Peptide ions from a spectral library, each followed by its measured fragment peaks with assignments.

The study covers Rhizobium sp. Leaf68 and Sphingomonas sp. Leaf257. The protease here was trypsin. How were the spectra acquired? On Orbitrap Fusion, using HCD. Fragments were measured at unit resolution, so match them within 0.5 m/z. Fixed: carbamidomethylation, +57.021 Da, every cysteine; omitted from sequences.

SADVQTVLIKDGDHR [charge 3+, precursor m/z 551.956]
	129.1/15
	131.1/75 a2
	136.1/9
	159.1/47 b2
	173.1/14
	175.1/17 y1
	187.1/21
	199.2/13
	201.2/15
	274.1/39 b3
	312.2/100 y2
	313.2/13
	345.1/9
	367.7/14
	426.2/11
	444.3/8
	452.7/15
	477.4/13 y8 2+
	484.3/15 y4
	525.3/12
	527.1/9 y9 2+
	577.5/19
	599.3/14 y5
	604.8/10
	628.3/13
	632.7/27
	633.5/9
	641.6/23 y11 2+
	665.4/10
	669.6/8
	691.1/21 y12 2+
	727.4/28 y6
	728.4/9 y6 iso1
	739.6/9 y13-H2O 2+
	748.7/44 y13 2+
	791.4/11
	840.5/21 y7
	878.4/13
	953.5/26 y8
	954.6/15 y8 iso1
Reliability: 0.99

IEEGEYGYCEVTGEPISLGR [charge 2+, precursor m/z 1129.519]
	136.0/6 Imm-Y
	175.1/7 y1
	187.1/7
	215.1/11 a2 or y2-NH3
	232.2/17 y2
	243.2/14 b2
	298.1/7
	300.2/5
	316.2/10
	327.1/6 y3-H2O
	345.2/11 y3
	372.3/5 b3
	411.1/5 b4-H2O
	427.1/7
	432.3/44 y4
	433.2/7 y4 iso1
	445.0/6
	461.2/7
	513.2/7
	518.2/5
	540.2/5 b5-H2O
	558.3/7 b5
	590.2/5
	642.5/100 y6
	643.4/19 y6 iso1
	676.2/7
	693.3/5 a6
	759.4/6
	771.4/13 y7
	781.7/5
	828.4/29 y8
	829.5/9 y8 iso1
	851.1/5 y15 2+
	858.7/5
	929.5/37 y9
	930.4/18 y9 iso1
	958.4/10
	978.4/8
	1028.5/16 y10
	1078.4/7
Reliability: 0.99

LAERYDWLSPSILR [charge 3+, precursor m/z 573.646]
	130.1/13
	147.0/18
	157.1/12 a2 or y1-H2O
	159.0/20 Imm-W
	173.2/6
	175.1/16 y1
	185.0/10 b2
	201.1/7 y3 2+
	293.3/57 y5 2+
	327.8/6
	336.8/11 y6 2+
	401.3/8 y3
	408.9/9
	445.3/7
	453.8/27
	467.8/11 b7 2+
	470.3/8
	488.4/32 y4
	489.4/7 y4 iso1
	510.3/14
	524.3/6 b8 2+
	567.6/11
	568.4/9
	585.4/100 y5
	586.4/25 y5 iso1
	635.3/6
	672.4/79 y6
	673.4/24 y6 iso1
	748.4/31 b6
	749.4/16 b6 iso1
	750.4/8
	767.8/10 y12 2+
	768.5/7
	785.5/9 y7
	794.7/8 y13-H2O 2+
	803.6/13 y13 2+
	934.5/46 b7
	935.5/20 b7 iso1
	1047.5/7 b8
	1048.5/6 b8 iso1
Reliability: 0.99